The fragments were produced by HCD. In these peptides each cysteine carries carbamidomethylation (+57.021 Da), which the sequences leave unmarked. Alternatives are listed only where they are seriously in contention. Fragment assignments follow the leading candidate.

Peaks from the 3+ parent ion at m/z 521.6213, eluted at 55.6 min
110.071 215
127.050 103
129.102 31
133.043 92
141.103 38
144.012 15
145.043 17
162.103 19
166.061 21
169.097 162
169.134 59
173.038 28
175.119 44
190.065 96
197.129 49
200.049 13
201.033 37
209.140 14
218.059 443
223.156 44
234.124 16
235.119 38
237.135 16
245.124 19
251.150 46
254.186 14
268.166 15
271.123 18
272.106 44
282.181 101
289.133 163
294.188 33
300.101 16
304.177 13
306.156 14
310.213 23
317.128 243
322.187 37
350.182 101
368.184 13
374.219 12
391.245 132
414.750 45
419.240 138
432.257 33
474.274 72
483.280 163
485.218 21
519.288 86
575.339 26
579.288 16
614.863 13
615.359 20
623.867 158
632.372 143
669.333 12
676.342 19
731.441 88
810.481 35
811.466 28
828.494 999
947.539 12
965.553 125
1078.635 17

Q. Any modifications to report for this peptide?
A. None.

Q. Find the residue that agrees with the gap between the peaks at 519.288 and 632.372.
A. Measured gap 113.084 versus residue mass 113.084: a match to leucine or isoleucine (L/I).

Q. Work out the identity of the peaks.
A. 175.12 = y1 +R, 432.26 = y4 +GLS, 519.29 = y5 +S, 632.37 = y6 +L, 731.44 = y7 +V, 828.49 = y8 +P, 414.75 = y8++, 965.55 = y9 +H, 483.28 = y9++, 1078.64 = y10 +I, 575.34 = y11++ +A, 623.87 = y12++ +P, 218.06 = b2 +CG, 317.13 = b3 +V, 485.22 = b5 +PA, 368.18 = b7++ +IH, 245.12 = y2-NH3, 810.48 = y8-H2O, 811.47 = y8-NH3, 947.54 = y9-H2O, 474.27 = y9-H2O++, 614.86 = y12-H2O++, 615.36 = y12-NH3++, 200.05 = b2-H2O, 133.04 = a1, 190.07 = a2, 289.13 = a3, 141.10 = internal PA-CO, 169.10 = internal PA, 169.13 = internal VP-CO, 197.13 = internal VP, 223.16 = internal IH-CO, 235.12 = internal HP, 251.15 = internal IH, 268.17 = internal VPA, 282.18 = internal PAI, 310.21 = internal PVL, 322.19 = internal AIH, 419.24 = internal PAIH, 110.07 = immonium H

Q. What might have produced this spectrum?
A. CGVPAIHPVLSGLSR
Assignment confidence: almost certain
Also possible: n/a